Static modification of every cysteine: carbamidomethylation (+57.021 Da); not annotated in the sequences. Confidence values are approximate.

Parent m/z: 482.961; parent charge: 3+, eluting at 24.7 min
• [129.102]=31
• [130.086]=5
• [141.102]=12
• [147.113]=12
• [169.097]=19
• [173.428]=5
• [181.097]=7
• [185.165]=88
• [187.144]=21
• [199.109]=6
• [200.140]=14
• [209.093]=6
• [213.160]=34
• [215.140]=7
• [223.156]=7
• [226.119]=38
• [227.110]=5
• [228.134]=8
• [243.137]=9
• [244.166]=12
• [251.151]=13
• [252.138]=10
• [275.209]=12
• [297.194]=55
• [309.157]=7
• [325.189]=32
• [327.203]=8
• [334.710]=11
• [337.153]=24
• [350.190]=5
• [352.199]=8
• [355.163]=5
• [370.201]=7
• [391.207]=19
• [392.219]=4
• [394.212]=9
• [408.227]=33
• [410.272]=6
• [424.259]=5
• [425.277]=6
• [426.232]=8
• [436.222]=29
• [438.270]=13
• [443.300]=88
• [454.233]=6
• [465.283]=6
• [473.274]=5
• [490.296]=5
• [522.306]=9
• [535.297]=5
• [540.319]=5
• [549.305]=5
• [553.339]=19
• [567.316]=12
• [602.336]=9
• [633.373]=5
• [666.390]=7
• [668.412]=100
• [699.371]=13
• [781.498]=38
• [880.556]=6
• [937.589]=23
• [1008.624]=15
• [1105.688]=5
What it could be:
1. VIEPAGVLPQPAKK, 99%
Elemental formula: C67H115N17O18; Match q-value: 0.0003
Explained peaks:
y1+: 147.113
y2+: 275.209
y4+: 443.300
y6+: 668.412
y6++: 334.710
y7+: 781.498
y8+: 880.556
y9+: 937.589
y10+: 1008.624
y11+: 1105.688
y11++: 553.339
b2+: 213.160
b6+: 567.316
b7+: 666.390
y1-H2O+: 129.102
y1-NH3+: 130.086
b6-H2O+: 549.305
a2+: 185.165
PA-CO internal: 141.102
PA internal: 169.097
AK internal: 200.140
IE-CO internal: 215.140
PQ internal: 226.119
AGV internal: 228.134
IE internal: 243.137
PAK internal: 297.194
PAGV internal: 325.189
EPAG internal: 355.163
PQPA internal: 394.212
VLPQ internal: 438.270
PQPAK internal: 522.306

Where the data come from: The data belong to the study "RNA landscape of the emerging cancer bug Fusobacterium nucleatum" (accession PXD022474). The sample was taken from Fusobacterium nucleatum subsp. nucleatum ATCC 23726. Recorded for this sample: strain: ATCC 23726. Enzymatic digestion was performed using trypsin. Instrument and fragmentation method: Orbitrap Fusion, HCD.